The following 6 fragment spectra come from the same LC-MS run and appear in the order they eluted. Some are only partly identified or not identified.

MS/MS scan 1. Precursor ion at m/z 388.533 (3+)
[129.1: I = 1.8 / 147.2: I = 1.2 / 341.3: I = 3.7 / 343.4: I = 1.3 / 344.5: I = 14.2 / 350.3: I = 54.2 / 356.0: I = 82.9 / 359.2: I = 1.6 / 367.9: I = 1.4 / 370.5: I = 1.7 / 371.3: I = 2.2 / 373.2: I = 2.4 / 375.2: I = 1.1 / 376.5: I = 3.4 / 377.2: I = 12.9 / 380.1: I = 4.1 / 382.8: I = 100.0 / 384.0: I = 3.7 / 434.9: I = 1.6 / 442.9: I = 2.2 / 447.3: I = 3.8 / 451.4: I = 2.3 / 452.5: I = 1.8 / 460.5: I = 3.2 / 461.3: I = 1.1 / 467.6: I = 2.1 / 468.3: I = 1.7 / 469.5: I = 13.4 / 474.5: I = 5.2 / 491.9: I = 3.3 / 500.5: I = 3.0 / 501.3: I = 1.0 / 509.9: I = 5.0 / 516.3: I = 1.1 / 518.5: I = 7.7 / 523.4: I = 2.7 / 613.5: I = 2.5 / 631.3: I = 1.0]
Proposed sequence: KTS[Phospho]GPPKGPSK
Confidence: favoured
Close rivals: KT[Phospho]SGPPKGPSK [outside chance]; KTSGPPKGPS[Phospho]K [outside chance]
The doubt is over which residue is modified.
Matched peaks, assuming the first:
[129.1: I = 1.8 [none] / 147.2: I = 1.2 [none] / 341.3: I = 3.7 [none] / 343.4: I = 1.3 [none] / 344.5: I = 14.2 [none] / 350.3: I = 54.2 [none] / 356.0: I = 82.9 [none] / 359.2: I = 1.6 [none] / 367.9: I = 1.4 [none] / 370.5: I = 1.7 [none] / 371.3: I = 2.2 [none] / 373.2: I = 2.4 [none] / 375.2: I = 1.1 [none] / 376.5: I = 3.4 [none] / 377.2: I = 12.9 [none] / 380.1: I = 4.1 [none] / 382.8: I = 100.0 [parent-H2O+++] / 384.0: I = 3.7 [none] / 434.9: I = 1.6 [none] / 442.9: I = 2.2 [none] / 447.3: I = 3.8 [none] / 451.4: I = 2.3 [none] / 452.5: I = 1.8 [none] / 460.5: I = 3.2 [b_10-H3PO4++] / 461.3: I = 1.1 [none] / 467.6: I = 2.1 [none] / 468.3: I = 1.7 [none] / 469.5: I = 13.4 [y_10-H3PO4++] / 474.5: I = 5.2 [none] / 491.9: I = 3.3 [none] / 500.5: I = 3.0 [none] / 501.3: I = 1.0 [none] / 509.9: I = 5.0 [none] / 516.3: I = 1.1 [none] / 518.5: I = 7.7 [y_10++] / 523.4: I = 2.7 [none] / 613.5: I = 2.5 [y_6] / 631.3: I = 1.0 [none]]

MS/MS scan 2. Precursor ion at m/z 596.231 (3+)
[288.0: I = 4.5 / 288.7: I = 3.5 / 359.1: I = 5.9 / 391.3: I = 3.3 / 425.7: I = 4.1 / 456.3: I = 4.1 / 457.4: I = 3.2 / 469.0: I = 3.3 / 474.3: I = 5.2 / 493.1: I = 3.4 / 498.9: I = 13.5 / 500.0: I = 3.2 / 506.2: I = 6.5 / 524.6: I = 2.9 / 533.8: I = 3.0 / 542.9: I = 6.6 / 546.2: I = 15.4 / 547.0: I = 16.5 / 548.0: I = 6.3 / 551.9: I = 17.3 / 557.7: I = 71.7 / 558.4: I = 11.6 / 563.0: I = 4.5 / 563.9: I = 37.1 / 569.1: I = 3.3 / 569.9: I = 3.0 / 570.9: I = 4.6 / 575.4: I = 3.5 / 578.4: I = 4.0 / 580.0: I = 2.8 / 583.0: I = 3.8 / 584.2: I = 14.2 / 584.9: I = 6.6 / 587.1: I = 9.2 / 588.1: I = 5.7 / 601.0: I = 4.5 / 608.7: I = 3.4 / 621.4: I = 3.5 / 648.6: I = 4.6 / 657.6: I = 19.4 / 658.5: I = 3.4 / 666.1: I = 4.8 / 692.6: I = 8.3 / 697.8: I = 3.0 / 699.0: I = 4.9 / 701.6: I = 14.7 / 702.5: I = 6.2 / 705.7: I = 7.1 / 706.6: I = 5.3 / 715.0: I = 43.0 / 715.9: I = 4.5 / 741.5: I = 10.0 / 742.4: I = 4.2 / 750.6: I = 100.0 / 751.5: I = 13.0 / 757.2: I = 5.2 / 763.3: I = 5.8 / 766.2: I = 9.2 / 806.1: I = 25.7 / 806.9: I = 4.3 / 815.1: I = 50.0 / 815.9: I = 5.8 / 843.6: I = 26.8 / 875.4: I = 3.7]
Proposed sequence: TGEADLSHTSS[Phospho]DDESR
Confidence: uncertain
Close rivals: TGEADLSHTS[Phospho]SDDESR [outside chance]; TGEADLS[Phospho]HTSSDDESR [outside chance]; TGEADLSHT[Phospho]SSDDESR [outside chance]
The doubt is over which residue is modified.
Matched peaks, assuming the first:
[288.0: I = 4.5 [b_3] / 288.7: I = 3.5 [none] / 359.1: I = 5.9 [b_4] / 391.3: I = 3.3 [y_3] / 425.7: I = 4.1 [none] / 456.3: I = 4.1 [none] / 457.4: I = 3.2 [none] / 469.0: I = 3.3 [none] / 474.3: I = 5.2 [b_5] / 493.1: I = 3.4 [none] / 498.9: I = 13.5 [none] / 500.0: I = 3.2 [none] / 506.2: I = 6.5 [y_4] / 524.6: I = 2.9 [none] / 533.8: I = 3.0 [none] / 542.9: I = 6.6 [none] / 546.2: I = 15.4 [none] / 547.0: I = 16.5 [none] / 548.0: I = 6.3 [none] / 551.9: I = 17.3 [y_10-H3PO4++] / 557.7: I = 71.7 [none] / 558.4: I = 11.6 [none] / 563.0: I = 4.5 [none] / 563.9: I = 37.1 [parent-H3PO4+++] / 569.1: I = 3.3 [none] / 569.9: I = 3.0 [none] / 570.9: I = 4.6 [none] / 575.4: I = 3.5 [none] / 578.4: I = 4.0 [none] / 580.0: I = 2.8 [none] / 583.0: I = 3.8 [none] / 584.2: I = 14.2 [b_11++] / 584.9: I = 6.6 [none] / 587.1: I = 9.2 [b_6] / 588.1: I = 5.7 [none] / 601.0: I = 4.5 [none] / 608.7: I = 3.4 [none] / 621.4: I = 3.5 [none] / 648.6: I = 4.6 [none] / 657.6: I = 19.4 [y_11++] / 658.5: I = 3.4 [none] / 666.1: I = 4.8 [none] / 692.6: I = 8.3 [none] / 697.8: I = 3.0 [none] / 699.0: I = 4.9 [none] / 701.6: I = 14.7 [y_13-H3PO4++] / 702.5: I = 6.2 [none] / 705.7: I = 7.1 [none] / 706.6: I = 5.3 [none] / 715.0: I = 43.0 [y_12++] / 715.9: I = 4.5 [none] / 741.5: I = 10.0 [y_13-H2O++] / 742.4: I = 4.2 [none] / 750.6: I = 100.0 [y_13++] / 751.5: I = 13.0 [none] / 757.2: I = 5.2 [none] / 763.3: I = 5.8 [none] / 766.2: I = 9.2 [y_14-H3PO4++] / 806.1: I = 25.7 [none] / 806.9: I = 4.3 [none] / 815.1: I = 50.0 [y_14++] / 815.9: I = 5.8 [none] / 843.6: I = 26.8 [y_15++] / 875.4: I = 3.7 [y_7]]

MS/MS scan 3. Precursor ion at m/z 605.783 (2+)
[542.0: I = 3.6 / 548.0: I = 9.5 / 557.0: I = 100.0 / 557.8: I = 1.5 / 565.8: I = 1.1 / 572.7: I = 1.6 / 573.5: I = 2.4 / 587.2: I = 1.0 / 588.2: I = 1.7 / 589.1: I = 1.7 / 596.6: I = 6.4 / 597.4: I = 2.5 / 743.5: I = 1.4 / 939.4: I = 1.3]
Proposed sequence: RGSSAES[Phospho]ALPR
Confidence: outside chance
Close rivals: RGSS[Phospho]AESALPR [outside chance]; RGS[Phospho]SAESALPR [outside chance]
The doubt is over which residue is modified.
Matched peaks, assuming the first:
[542.0: I = 3.6 [none] / 548.0: I = 9.5 [none] / 557.0: I = 100.0 [parent-H3PO4++] / 557.8: I = 1.5 [none] / 565.8: I = 1.1 [none] / 572.7: I = 1.6 [none] / 573.5: I = 2.4 [none] / 587.2: I = 1.0 [none] / 588.2: I = 1.7 [none] / 589.1: I = 1.7 [none] / 596.6: I = 6.4 [parent-H2O++] / 597.4: I = 2.5 [none] / 743.5: I = 1.4 [none] / 939.4: I = 1.3 [b_9]]

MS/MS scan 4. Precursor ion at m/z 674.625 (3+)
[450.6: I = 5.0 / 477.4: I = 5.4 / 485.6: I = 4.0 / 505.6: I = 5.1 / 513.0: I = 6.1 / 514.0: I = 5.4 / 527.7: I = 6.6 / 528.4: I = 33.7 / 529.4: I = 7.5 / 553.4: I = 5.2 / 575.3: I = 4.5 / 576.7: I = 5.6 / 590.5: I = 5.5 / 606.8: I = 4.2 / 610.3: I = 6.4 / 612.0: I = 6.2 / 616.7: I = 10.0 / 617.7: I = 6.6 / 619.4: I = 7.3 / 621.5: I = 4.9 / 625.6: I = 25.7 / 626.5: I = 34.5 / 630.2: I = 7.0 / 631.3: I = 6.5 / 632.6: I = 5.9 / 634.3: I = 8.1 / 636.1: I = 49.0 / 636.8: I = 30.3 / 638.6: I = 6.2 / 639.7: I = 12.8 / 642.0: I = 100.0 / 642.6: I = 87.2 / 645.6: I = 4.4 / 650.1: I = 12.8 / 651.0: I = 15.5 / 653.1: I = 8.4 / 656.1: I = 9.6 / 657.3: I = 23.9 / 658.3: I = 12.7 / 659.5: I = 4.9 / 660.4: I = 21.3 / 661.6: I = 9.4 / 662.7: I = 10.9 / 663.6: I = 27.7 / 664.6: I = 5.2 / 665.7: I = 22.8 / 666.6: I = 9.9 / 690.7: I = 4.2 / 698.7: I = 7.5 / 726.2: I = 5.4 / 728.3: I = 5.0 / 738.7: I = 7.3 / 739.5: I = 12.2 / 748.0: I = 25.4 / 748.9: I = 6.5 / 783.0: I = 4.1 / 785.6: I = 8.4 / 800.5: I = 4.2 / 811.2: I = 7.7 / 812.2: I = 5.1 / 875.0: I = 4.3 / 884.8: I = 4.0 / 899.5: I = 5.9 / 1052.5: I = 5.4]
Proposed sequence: SWKGDDS[Phospho]PVANGAEPAGQR
Confidence: favoured
Close rivals: S[Phospho]WKGDDSPVANGAEPAGQR [outside chance]
The doubt is over which residue is modified.
Matched peaks, assuming the first:
[450.6: I = 5.0 [none] / 477.4: I = 5.4 [none] / 485.6: I = 4.0 [none] / 505.6: I = 5.1 [none] / 513.0: I = 6.1 [none] / 514.0: I = 5.4 [none] / 527.7: I = 6.6 [none] / 528.4: I = 33.7 [y_5] / 529.4: I = 7.5 [y_5 isotope] / 553.4: I = 5.2 [none] / 575.3: I = 4.5 [none] / 576.7: I = 5.6 [none] / 590.5: I = 5.5 [none] / 606.8: I = 4.2 [none] / 610.3: I = 6.4 [none] / 612.0: I = 6.2 [none] / 616.7: I = 10.0 [none] / 617.7: I = 6.6 [none] / 619.4: I = 7.3 [b_11++] / 621.5: I = 4.9 [none] / 625.6: I = 25.7 [none] / 626.5: I = 34.5 [none] / 630.2: I = 7.0 [none] / 631.3: I = 6.5 [none] / 632.6: I = 5.9 [none] / 634.3: I = 8.1 [b_13-H3PO4++] / 636.1: I = 49.0 [none] / 636.8: I = 30.3 [none] / 638.6: I = 6.2 [none] / 639.7: I = 12.8 [none] / 642.0: I = 100.0 [parent-H3PO4+++] / 642.6: I = 87.2 [none] / 645.6: I = 4.4 [none] / 650.1: I = 12.8 [none] / 651.0: I = 15.5 [none] / 653.1: I = 8.4 [none] / 656.1: I = 9.6 [none] / 657.3: I = 23.9 [y_6] / 658.3: I = 12.7 [y_6 isotope] / 659.5: I = 4.9 [none] / 660.4: I = 21.3 [none] / 661.6: I = 9.4 [none] / 662.7: I = 10.9 [none] / 663.6: I = 27.7 [none] / 664.6: I = 5.2 [none] / 665.7: I = 22.8 [none] / 666.6: I = 9.9 [none] / 690.7: I = 4.2 [none] / 698.7: I = 7.5 [none] / 726.2: I = 5.4 [none] / 728.3: I = 5.0 [none] / 738.7: I = 7.3 [none] / 739.5: I = 12.2 [none] / 748.0: I = 25.4 [b_14++] / 748.9: I = 6.5 [none] / 783.0: I = 4.1 [none] / 785.6: I = 8.4 [y_8] / 800.5: I = 4.2 [none] / 811.2: I = 7.7 [none] / 812.2: I = 5.1 [none] / 875.0: I = 4.3 [none] / 884.8: I = 4.0 [none] / 899.5: I = 5.9 [y_9] / 1052.5: I = 5.4 [b_9]]

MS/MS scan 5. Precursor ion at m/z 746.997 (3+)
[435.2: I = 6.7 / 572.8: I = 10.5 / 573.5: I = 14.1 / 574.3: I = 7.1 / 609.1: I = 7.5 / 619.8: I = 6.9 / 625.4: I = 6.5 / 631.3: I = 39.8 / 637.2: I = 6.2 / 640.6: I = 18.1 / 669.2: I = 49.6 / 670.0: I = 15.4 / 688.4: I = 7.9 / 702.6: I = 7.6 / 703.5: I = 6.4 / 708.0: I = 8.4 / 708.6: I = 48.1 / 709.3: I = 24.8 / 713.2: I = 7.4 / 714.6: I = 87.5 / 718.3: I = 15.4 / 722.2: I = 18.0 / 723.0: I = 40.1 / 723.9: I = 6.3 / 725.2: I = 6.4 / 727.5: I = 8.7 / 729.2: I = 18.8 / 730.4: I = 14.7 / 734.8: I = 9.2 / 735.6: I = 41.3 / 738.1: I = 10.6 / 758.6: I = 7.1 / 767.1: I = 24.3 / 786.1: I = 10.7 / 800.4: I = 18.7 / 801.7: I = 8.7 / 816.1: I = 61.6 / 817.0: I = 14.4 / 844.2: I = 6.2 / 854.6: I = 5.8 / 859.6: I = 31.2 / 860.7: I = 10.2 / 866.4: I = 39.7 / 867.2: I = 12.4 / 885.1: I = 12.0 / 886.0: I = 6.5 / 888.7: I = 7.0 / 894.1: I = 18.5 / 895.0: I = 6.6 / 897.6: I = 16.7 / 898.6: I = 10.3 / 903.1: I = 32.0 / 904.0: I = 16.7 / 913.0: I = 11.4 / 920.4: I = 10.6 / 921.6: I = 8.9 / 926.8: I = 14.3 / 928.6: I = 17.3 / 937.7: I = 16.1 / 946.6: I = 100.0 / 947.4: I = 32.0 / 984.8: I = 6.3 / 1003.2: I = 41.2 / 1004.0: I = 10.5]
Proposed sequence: SFISSSPSS[Phospho]PSRAQDHESPR
Confidence: favoured
Close rivals: SFISSSPS[Phospho]SPSRAQDHESPR [outside chance]; SFISSSPSSPSRAQDHES[Phospho]PR [outside chance]
The doubt is over which residue is modified.
Matched peaks, assuming the first:
[435.2: I = 6.7 [b_4] / 572.8: I = 10.5 [b_11++] / 573.5: I = 14.1 [none] / 574.3: I = 7.1 [none] / 609.1: I = 7.5 [none] / 619.8: I = 6.9 [none] / 625.4: I = 6.5 [y_5] / 631.3: I = 39.8 [y_17+++ or y_11-H2O++] / 637.2: I = 6.2 [b_13-H3PO4++] / 640.6: I = 18.1 [y_11++] / 669.2: I = 49.6 [y_18+++] / 670.0: I = 15.4 [none] / 688.4: I = 7.9 [b_7-H2O] / 702.6: I = 7.6 [none] / 703.5: I = 6.4 [none] / 708.0: I = 8.4 [none] / 708.6: I = 48.1 [none] / 709.3: I = 24.8 [none] / 713.2: I = 7.4 [none] / 714.6: I = 87.5 [parent-H3PO4+++] / 718.3: I = 15.4 [y_13-H3PO4++ or y_19+++] / 722.2: I = 18.0 [none] / 723.0: I = 40.1 [none] / 723.9: I = 6.3 [none] / 725.2: I = 6.4 [none] / 727.5: I = 8.7 [none] / 729.2: I = 18.8 [none] / 730.4: I = 14.7 [none] / 734.8: I = 9.2 [none] / 735.6: I = 41.3 [none] / 738.1: I = 10.6 [none] / 758.6: I = 7.1 [none] / 767.1: I = 24.3 [y_14-H3PO4++ or y_13++] / 786.1: I = 10.7 [none] / 800.4: I = 18.7 [none] / 801.7: I = 8.7 [none] / 816.1: I = 61.6 [y_14++] / 817.0: I = 14.4 [none] / 844.2: I = 6.2 [none] / 854.6: I = 5.8 [none] / 859.6: I = 31.2 [y_15++] / 860.7: I = 10.2 [none] / 866.4: I = 39.7 [none] / 867.2: I = 12.4 [none] / 885.1: I = 12.0 [none] / 886.0: I = 6.5 [none] / 888.7: I = 7.0 [none] / 894.1: I = 18.5 [none] / 895.0: I = 6.6 [none] / 897.6: I = 16.7 [y_17-H3PO4++] / 898.6: I = 10.3 [none] / 903.1: I = 32.0 [y_16++] / 904.0: I = 16.7 [none] / 913.0: I = 11.4 [none] / 920.4: I = 10.6 [none] / 921.6: I = 8.9 [none] / 926.8: I = 14.3 [none] / 928.6: I = 17.3 [none] / 937.7: I = 16.1 [none] / 946.6: I = 100.0 [y_17++] / 947.4: I = 32.0 [none] / 984.8: I = 6.3 [none] / 1003.2: I = 41.2 [y_18++] / 1004.0: I = 10.5 [none]]

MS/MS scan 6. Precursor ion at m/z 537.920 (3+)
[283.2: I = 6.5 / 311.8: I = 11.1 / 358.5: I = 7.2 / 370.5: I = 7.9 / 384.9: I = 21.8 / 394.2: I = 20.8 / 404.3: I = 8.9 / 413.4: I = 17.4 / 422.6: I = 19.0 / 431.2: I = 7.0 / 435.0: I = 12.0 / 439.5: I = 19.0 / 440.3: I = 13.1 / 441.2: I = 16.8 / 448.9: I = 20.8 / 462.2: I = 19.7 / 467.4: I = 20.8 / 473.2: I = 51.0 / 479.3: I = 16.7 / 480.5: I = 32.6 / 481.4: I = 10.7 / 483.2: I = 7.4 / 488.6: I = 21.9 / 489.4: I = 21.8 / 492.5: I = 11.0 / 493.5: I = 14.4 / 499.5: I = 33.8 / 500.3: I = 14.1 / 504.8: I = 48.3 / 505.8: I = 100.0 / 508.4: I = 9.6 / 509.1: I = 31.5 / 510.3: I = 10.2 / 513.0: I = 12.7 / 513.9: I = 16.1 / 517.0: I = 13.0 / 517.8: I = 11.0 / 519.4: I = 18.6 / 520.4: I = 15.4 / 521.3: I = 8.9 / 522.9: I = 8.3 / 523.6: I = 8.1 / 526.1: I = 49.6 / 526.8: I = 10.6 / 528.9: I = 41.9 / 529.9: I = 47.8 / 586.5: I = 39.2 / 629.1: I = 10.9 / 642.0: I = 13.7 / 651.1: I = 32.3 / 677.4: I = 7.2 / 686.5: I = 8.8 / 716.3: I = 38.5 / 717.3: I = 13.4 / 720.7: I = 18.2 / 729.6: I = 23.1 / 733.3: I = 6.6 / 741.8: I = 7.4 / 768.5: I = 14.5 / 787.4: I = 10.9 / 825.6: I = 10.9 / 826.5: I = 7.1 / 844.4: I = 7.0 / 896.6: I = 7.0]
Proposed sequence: GPSLKGDLGASS[Phospho]PSMK
Confidence: probable
Close rivals: GPSLKGDLGAS[Phospho]SPSMK [outside chance]
The doubt is over which residue is modified.
Calculated monoisotopic mass: 1610.7375 Da
Matched peaks, assuming the first:
[283.2: I = 6.5 [none] / 311.8: I = 11.1 [none] / 358.5: I = 7.2 [none] / 370.5: I = 7.9 [none] / 384.9: I = 21.8 [b_8++] / 394.2: I = 20.8 [none] / 404.3: I = 8.9 [none] / 413.4: I = 17.4 [b_9++] / 422.6: I = 19.0 [y_8++] / 431.2: I = 7.0 [none] / 435.0: I = 12.0 [none] / 439.5: I = 19.0 [none] / 440.3: I = 13.1 [none] / 441.2: I = 16.8 [none] / 448.9: I = 20.8 [b_10++] / 462.2: I = 19.7 [y_4] / 467.4: I = 20.8 [none] / 473.2: I = 51.0 [none] / 479.3: I = 16.7 [y_9++] / 480.5: I = 32.6 [none] / 481.4: I = 10.7 [none] / 483.2: I = 7.4 [none] / 488.6: I = 21.9 [none] / 489.4: I = 21.8 [none] / 492.5: I = 11.0 [b_11++] / 493.5: I = 14.4 [none] / 499.5: I = 33.8 [none] / 500.3: I = 14.1 [none] / 504.8: I = 48.3 [none] / 505.8: I = 100.0 [none] / 508.4: I = 9.6 [none] / 509.1: I = 31.5 [none] / 510.3: I = 10.2 [none] / 513.0: I = 12.7 [none] / 513.9: I = 16.1 [none] / 517.0: I = 13.0 [none] / 517.8: I = 11.0 [none] / 519.4: I = 18.6 [none] / 520.4: I = 15.4 [none] / 521.3: I = 8.9 [none] / 522.9: I = 8.3 [none] / 523.6: I = 8.1 [none] / 526.1: I = 49.6 [none] / 526.8: I = 10.6 [b_12-H3PO4++] / 528.9: I = 41.9 [none] / 529.9: I = 47.8 [none] / 586.5: I = 39.2 [none] / 629.1: I = 10.9 [y_5 or y_12++] / 642.0: I = 13.7 [none] / 651.1: I = 32.3 [none] / 677.4: I = 7.2 [none] / 686.5: I = 8.8 [none] / 716.3: I = 38.5 [y_6] / 717.3: I = 13.4 [y_6 isotope] / 720.7: I = 18.2 [none] / 729.6: I = 23.1 [y_14++] / 733.3: I = 6.6 [b_15++] / 741.8: I = 7.4 [none] / 768.5: I = 14.5 [b_8] / 787.4: I = 10.9 [y_7] / 825.6: I = 10.9 [b_9] / 826.5: I = 7.1 [b_9 isotope] / 844.4: I = 7.0 [y_8] / 896.6: I = 7.0 [b_10]]

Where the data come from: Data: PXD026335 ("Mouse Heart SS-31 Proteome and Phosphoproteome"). The specimen is from Mus musculus. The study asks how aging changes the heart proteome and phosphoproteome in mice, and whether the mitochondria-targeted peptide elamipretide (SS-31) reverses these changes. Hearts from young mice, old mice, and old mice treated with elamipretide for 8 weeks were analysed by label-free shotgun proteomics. Conditions of this sample: material: heart; extract: phosphopeptide enrichment (Fe-IMAC); method: LTQ Orbitrap Velos, CID ion trap MS/MS. The proteins had been digested by trypsin. Precursor fragmentation: CID. MS2 resolution: low (0.5 m/z tolerance).